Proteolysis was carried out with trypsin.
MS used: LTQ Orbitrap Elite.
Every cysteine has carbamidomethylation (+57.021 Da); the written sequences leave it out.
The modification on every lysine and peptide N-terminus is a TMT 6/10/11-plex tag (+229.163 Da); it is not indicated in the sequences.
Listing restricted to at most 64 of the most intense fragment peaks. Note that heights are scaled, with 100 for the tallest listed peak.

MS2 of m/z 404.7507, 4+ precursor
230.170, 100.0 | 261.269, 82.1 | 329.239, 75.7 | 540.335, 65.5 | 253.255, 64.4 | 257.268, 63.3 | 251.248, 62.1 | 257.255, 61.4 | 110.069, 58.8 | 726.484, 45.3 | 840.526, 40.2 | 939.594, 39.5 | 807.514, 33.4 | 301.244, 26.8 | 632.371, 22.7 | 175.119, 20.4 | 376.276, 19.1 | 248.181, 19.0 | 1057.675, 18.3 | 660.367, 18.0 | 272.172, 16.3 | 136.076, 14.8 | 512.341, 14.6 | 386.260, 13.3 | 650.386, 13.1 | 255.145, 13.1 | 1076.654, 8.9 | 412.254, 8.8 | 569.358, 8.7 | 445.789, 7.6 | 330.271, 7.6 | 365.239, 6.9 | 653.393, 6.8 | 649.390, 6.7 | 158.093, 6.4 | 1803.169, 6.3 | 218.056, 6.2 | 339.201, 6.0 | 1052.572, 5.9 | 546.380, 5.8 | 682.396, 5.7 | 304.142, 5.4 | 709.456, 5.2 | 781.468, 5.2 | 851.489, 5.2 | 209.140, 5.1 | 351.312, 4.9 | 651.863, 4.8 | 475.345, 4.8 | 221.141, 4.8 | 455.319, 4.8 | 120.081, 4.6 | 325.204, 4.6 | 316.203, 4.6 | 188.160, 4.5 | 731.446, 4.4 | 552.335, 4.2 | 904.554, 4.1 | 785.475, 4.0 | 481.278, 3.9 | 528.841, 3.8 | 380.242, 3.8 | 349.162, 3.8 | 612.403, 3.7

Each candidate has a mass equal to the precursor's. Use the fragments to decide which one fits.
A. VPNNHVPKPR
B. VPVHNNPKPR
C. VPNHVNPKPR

Pick C, VPNHVNPKPR.

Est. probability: 90%
Ion assignments: {"158.093": "y(1)-NH3", "175.119": "y(1)", "230.170": "intact tag", "255.145": "y(2)-NH3", "272.172": "y(2)", "301.244": "a(1)", "329.239": "b(1)", "339.201": "b(4)++", "349.162": "int. PNH", "412.254": "y(5)-NH3++", "512.341": "a(3)", "540.335": "b(3)", "569.358": "int. NPK", "612.403": "y(3)-NH3", "660.367": "b(4)-NH3", "709.456": "y(4)-NH3", "726.484": "y(4)", "840.526": "y(5)", "939.594": "y(6)", "1076.654": "y(7)"}